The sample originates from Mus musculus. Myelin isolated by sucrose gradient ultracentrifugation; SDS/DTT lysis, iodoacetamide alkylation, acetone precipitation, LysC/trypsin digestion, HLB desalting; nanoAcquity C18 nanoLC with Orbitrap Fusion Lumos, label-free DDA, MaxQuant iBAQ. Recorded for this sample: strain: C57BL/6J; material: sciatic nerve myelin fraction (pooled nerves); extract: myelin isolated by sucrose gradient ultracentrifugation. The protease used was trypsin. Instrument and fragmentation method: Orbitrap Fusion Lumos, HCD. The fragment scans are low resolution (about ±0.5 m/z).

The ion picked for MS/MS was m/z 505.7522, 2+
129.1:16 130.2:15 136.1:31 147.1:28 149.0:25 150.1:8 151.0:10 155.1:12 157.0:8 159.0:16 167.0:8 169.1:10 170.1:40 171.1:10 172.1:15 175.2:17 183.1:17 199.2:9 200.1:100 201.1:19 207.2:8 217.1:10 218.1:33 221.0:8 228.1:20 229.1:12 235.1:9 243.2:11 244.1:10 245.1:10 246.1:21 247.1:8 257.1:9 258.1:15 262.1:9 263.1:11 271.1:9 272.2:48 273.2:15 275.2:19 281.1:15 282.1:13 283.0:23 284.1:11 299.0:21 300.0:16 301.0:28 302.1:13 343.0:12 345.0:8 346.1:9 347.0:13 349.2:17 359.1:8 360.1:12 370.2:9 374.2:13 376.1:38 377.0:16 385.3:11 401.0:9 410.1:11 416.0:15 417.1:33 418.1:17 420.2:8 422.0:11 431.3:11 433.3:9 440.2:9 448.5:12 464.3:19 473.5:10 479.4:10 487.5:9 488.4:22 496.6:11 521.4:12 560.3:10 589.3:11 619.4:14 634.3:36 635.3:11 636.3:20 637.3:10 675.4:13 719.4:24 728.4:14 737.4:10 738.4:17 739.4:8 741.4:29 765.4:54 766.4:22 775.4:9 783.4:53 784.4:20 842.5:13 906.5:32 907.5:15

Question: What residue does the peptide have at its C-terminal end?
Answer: K (lysine).

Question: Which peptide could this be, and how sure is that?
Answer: NIM[Oxidation]DFVQK
Confidence in the match: high
Not ruled out: none in contention

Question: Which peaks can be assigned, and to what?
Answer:
ion	m/z
y1+	147.1
a2+	200.1
b2+	228.1
y2+	275.2
y3+	374.2
y4+	521.4
y5+	636.3
y6+	783.4
y6+ isotope	784.4

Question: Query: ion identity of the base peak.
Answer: m/z 200.1 corresponds to a2+, i.e. the first 2 residues (NI), charge 1+, minus CO.

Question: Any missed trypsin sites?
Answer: Count: 0.